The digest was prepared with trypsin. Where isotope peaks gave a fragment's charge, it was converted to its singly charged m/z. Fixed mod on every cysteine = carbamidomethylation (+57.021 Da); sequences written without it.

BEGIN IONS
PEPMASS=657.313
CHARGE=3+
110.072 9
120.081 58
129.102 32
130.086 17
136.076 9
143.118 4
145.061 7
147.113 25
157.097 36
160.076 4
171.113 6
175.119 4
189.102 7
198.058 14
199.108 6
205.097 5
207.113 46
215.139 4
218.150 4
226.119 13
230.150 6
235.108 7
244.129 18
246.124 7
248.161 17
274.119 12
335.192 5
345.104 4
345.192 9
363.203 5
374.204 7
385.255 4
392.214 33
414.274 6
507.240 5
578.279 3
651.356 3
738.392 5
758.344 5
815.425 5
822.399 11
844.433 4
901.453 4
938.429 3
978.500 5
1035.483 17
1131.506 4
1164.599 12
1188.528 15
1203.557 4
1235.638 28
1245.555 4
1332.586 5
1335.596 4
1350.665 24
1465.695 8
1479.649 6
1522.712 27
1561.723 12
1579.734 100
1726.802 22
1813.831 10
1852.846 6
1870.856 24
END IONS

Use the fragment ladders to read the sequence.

The 3+ precursor ion, m/z 657.313, has neutral mass 1968.917 Da.

y ions in order from the C-terminus, measured from water plus a proton (19.018):
y1 147.113: +128.095 = K
y2 248.161: +101.048 = T
y3 335.192: +87.031 = S
y4 392.214: +57.022 = G
y5 507.240: +115.026 = D
y6 578.279: +71.039 = A
y8 822.399: +244.120 = perhaps F + P, or L/I + M (order unknown)
y9 978.500: +156.101 = R
y? 1164.599: +186.099 = perhaps W, or S + V (order unknown)
y? 1235.638: +71.039 = A
y? 1350.665: +115.027 = D
y? 1465.695: +115.030 = D
y? 1522.712: +57.017 = G
y? 1579.734: +57.022 = G
y? 1726.802: +147.068 = F
y? 1813.831: +87.029 = S
y? 1870.856: +57.025 = G
From the last y ion up to MH+: 99.07 = V

Beginning at a proton (1.007), read the b ions from the N-terminus:
b? 157.097: +156.090 = perhaps R, or G + V (order unknown)
b? 244.129: +87.032 = S

Putting the steps together: VGSFGGDDA(186.099 Da)R(244.120 Da)ADGSTK. This is not a full sequence.

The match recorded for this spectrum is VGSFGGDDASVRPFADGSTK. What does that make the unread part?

Gap 186.099 -> SV (186.100)
Gap 244.120 -> PF (244.121)
Whole peptide: calculated 1968.918 Da, measured 1968.917.

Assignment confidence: confident
What each peak is:
m/z 1579.73: y16
m/z 120.08: imm F
m/z 207.11: internal-SF-CO
m/z 157.10: b2
m/z 392.21: y4
m/z 129.10: a2
m/z 1235.64: y12
m/z 1522.71: y15
m/z 147.11: y1
m/z 1350.67: y13
m/z 1870.86: y19
m/z 1726.80: y17
m/z 244.13: b3
m/z 248.16: y2
m/z 130.09: y1-NH3
m/z 226.12: b3-H2O
m/z 1164.60: y11
m/z 822.40: y8
m/z 1813.83: y18
m/z 1465.70: y14
m/z 145.06: internal-GS
m/z 374.20: y4-H2O
m/z 235.11: internal-SF
m/z 1852.85: y19-H2O
m/z 230.15: y2-H2O
m/z 507.24: y5
m/z 978.50: y9
m/z 205.10: internal-FG
m/z 335.19: y3
m/z 1131.51: b12-NH3
m/z 345.10: internal-GGDD
m/z 578.28: y6